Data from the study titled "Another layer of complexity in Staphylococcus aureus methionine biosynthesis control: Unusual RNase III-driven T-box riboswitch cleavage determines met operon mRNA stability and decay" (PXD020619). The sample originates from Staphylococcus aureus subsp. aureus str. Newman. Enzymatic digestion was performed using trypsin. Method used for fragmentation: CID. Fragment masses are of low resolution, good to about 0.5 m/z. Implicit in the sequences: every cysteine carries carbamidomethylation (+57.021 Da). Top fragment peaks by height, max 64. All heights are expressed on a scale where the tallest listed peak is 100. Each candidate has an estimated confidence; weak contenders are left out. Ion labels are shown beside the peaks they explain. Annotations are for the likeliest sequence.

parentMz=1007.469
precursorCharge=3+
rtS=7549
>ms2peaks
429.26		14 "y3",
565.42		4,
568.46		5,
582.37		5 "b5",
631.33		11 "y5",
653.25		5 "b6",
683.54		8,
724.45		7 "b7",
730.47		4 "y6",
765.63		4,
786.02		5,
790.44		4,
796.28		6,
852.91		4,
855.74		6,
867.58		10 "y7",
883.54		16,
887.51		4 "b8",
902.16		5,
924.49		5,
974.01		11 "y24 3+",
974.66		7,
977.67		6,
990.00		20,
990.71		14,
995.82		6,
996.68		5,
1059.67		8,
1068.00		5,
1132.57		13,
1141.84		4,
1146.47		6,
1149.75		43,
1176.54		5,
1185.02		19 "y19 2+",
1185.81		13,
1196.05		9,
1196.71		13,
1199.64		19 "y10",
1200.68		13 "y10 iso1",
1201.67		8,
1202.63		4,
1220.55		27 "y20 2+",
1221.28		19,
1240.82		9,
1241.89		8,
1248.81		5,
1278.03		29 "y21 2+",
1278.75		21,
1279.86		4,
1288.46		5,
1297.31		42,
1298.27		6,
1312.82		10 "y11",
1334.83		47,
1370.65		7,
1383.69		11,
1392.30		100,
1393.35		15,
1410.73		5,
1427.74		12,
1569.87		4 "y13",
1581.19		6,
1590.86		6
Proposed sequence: THDLDAAYQCYIEQLGFQHVSDFPR[Label:13C(6)15N(4)] [firm, 99%]
Calculated monoisotopic mass: 3019.3798 Da | Matched intensity: 25% | Protein: Bleomycin resistance protein (NWMN_2420, A0A0H3KF41) | Residues: 176-200 | Species: Staphylococcus aureus | Order taken from the database: H2-L4, Q9-I12, E13-Q14, G16-Q18, S21-D22, F23-R25